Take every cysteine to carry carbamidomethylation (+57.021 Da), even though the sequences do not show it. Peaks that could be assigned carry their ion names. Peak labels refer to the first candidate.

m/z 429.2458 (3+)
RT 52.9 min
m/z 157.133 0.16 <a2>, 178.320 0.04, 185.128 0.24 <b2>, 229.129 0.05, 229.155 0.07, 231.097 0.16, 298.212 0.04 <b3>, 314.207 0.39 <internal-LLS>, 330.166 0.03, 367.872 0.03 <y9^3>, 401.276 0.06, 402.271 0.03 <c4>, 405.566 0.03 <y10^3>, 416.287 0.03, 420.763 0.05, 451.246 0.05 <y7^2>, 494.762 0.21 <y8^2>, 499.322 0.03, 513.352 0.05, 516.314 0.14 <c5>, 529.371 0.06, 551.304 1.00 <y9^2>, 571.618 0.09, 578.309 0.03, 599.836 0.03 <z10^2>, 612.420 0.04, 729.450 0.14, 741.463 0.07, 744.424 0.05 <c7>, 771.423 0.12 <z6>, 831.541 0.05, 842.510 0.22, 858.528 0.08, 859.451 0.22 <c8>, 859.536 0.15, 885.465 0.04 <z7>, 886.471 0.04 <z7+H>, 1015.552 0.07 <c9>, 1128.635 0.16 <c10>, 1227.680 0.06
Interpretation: ALLSNEVDRLR [99%]
Chemical formula: C54H96N18O18; Monoisotopic mass: 1284.7150 Da; Error: +0.4 ppm; Cleavages seen: 9 of 10; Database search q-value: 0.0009; Order taken from the database: E6-V7

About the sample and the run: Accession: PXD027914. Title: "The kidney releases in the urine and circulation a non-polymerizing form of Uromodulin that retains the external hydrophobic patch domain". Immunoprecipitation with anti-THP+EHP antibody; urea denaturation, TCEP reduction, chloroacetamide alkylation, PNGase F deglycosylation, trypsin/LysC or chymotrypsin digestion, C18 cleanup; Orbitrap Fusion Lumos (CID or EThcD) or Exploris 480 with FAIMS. The sample: organism: Homo sapiens; method: Orbitrap Fusion Lumos, trypsin digest, EThcD. Protease for the digest: trypsin. Fragmentation = EThcD.